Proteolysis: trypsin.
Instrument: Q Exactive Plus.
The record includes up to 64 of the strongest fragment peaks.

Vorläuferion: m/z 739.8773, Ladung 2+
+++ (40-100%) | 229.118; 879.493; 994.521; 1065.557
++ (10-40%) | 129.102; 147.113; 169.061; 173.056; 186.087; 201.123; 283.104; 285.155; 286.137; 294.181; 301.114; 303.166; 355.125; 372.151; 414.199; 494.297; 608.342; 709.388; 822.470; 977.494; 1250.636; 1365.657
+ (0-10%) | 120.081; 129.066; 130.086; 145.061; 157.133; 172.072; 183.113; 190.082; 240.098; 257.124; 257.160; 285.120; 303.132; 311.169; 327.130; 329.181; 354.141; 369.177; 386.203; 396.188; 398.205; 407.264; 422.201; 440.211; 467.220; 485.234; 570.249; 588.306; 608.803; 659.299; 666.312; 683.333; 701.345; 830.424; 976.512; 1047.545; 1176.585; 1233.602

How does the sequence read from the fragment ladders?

Precursor m/z 739.8773, charge 2+, neutral mass 1477.740 Da.

y series, C-terminal residue first, counted from water plus a proton (19.018):
y1 147.113: +128.095 = K
y2 294.181: +147.068 = F
y3 407.264: +113.083 = L/I
y4 494.297: +87.033 = S
y5 608.342: +114.045 = N
y6 709.388: +101.046 = T
y7 822.470: +113.082 = L/I
y8 879.493: +57.023 = G
y9 994.521: +115.028 = tentatively D
y10 1065.557: +71.036 = A
y12 1250.636: +185.079 = a gap (could be A + N, or G + Q, in either order)
y13 1365.657: +115.021 = D
Last y -> MH+ (whole peptide): 113.09 = L/I

b ladder, read from the N-terminal end, beginning with a proton (1.007):
b2 229.118: +228.111 = a gap (could be D + L/I, or E + V, or M + P, in either order)
b3 286.137: +57.019 = G
b4 414.199: +128.062 = Q
b5 485.234: +71.035 = A

Sequence with mass gaps: LDGQA<115.028>GLTNSLFK. Mass does not tell L from I, so L stands for either.

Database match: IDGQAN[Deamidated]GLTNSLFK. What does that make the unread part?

115.028: N[Deamidated], 115.027 by calculation
Its calculated mass is 1477.741 Da, and the precursor gives 1477.740.

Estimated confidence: almost certain
Fragment annotation:
* 120.081 = Imm-F
* 129.102 = y1-H2O
* 130.086 = y1-NH3
* 145.061 = internal-DG-CO
* 147.113 = y1
* 173.056 = internal-DG
* 186.087 = internal-GQ
* 201.123 = a2
* 229.118 = b2
* 257.124 = internal-GQA
* 285.120 = internal-TNS-H2O
* 286.137 = b3
* 294.181 = y2
* 301.114 = internal-DGQ
* 303.132 = internal-TNS
* 311.169 = internal-LTN-H2O
* 329.181 = internal-LTN
* 372.151 = internal-DGQA
* 386.203 = a4
* 396.188 = b4-H2O
* 407.264 = y3
* 414.199 = b4
* 467.220 = b5-H2O
* 485.234 = b5
* 494.297 = y4
* 588.306 = y11-H2O(2+)
* 608.342 = y5
* 683.333 = y13(2+)
* 709.388 = y6
* 822.470 = y7
* 879.493 = y8
* 976.512 = y9-H2O
* 977.494 = y9-NH3
* 994.521 = y9
* 1047.545 = y10-H2O
* 1065.557 = y10
* 1176.585 = y11-NH3
* 1233.602 = y12-NH3
* 1250.636 = y12
* 1365.657 = y13